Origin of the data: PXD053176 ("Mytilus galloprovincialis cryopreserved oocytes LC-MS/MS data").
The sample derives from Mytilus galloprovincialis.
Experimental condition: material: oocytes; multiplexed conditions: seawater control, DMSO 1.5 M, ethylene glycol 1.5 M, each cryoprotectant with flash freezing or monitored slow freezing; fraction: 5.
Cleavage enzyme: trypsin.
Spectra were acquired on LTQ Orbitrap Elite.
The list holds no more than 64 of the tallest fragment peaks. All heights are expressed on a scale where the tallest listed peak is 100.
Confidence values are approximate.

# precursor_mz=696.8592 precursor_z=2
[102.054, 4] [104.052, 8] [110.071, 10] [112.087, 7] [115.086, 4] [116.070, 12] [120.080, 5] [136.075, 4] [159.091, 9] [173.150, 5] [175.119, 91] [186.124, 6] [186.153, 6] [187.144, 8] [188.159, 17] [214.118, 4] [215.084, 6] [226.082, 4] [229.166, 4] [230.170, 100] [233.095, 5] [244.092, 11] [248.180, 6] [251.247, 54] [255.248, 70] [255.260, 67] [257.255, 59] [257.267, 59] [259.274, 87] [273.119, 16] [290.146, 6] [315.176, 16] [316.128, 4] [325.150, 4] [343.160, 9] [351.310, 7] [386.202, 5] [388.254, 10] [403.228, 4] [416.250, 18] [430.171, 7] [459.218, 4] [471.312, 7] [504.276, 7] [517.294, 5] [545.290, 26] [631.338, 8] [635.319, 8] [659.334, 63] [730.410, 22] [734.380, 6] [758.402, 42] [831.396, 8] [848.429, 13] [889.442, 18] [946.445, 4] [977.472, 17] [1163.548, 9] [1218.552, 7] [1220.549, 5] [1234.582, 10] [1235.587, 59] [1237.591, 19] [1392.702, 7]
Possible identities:
#1 (tmt)-WENVMTLDR, confident, 99%
Modifications: a TMT 6/10/11-plex tag on the N-terminus | Formula: C58[13C]4H98N15[15N]O18S | Theoretical neutral mass: 1391.7070 Da | Error: -2.3 ppm | Matched intensity: 44% | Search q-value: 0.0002 | From protein: alpha-L-fucosidase (MGAL_10B060485, A0A8B6HR56) | Residues: 537-545 | Measured neutral mass: 1391.704 Da | Order not shown by the fragments: none
Fragment assignments: y1 = 175.119; y2 = 290.146; y3 = 403.228; y4 = 504.276; y5 = 635.319; y6 = 734.380; y7 = 848.429; y8 = 977.472; b1 = 416.250; b2 = 545.290; b3 = 659.334; b4 = 758.402; b5 = 889.442; y2-NH3 = 273.119; y3-NH3 = 386.202; y7-NH3 = 831.396; a1 = 388.254; a2 = 517.294; a3 = 631.338; a4 = 730.410; ENV-H2O internal = 325.150; ENV internal = 343.160; immonium E = 102.054; immonium M = 104.052; immonium R-NH3 = 112.087; immonium W = 159.091; intact tag = 230.170